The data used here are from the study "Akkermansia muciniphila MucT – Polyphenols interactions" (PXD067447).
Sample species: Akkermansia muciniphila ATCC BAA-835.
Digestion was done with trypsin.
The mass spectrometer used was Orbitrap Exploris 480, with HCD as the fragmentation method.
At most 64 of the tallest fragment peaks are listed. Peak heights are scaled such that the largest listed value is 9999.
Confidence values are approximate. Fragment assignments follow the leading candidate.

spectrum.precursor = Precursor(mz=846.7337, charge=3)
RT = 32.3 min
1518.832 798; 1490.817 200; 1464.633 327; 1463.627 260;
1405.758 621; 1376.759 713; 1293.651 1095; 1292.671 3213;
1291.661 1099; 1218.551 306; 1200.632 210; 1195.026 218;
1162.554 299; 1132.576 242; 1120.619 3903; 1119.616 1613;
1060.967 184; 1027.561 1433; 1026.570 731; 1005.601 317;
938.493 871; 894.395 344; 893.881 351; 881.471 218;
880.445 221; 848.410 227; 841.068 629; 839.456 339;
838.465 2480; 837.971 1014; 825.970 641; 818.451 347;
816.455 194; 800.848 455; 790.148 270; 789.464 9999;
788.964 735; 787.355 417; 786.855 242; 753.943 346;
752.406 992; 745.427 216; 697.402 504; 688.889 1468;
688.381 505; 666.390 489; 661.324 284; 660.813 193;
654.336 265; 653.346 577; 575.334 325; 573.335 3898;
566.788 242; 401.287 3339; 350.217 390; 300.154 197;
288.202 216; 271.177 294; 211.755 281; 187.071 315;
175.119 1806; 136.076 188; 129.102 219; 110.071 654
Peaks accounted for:
110.071: imm H
136.076: imm Y
175.119: y1
271.177: y2-NH3
288.202: y2
566.788: y9++
653.346: y5
752.406: y6
800.848: b15++
841.068: precursor-NH3+++
893.881: b16++
938.493: y7
1132.576: y9
1218.551: b11
1463.627: b14
1464.633: b14 iso1
Candidate peptides:
#1 NTTFGREPAEDTSGHWVYAMLR: fairly confident
Explained intensity: 15%
Protein: Alpha amylase catalytic region (Amuc_1637, B2UM13)
Position in protein: 468-489
Organism: Akkermansia muciniphila
Precursor neutral mass: 2537.179 Da
Further peaks fit a co-eluting peptide: DALPLRPLQDGDLIR [z=2] - b2 187.071, b3 300.154, y3 401.287, y5 573.335, b6 666.390, b10 1119.616, b12 1291.661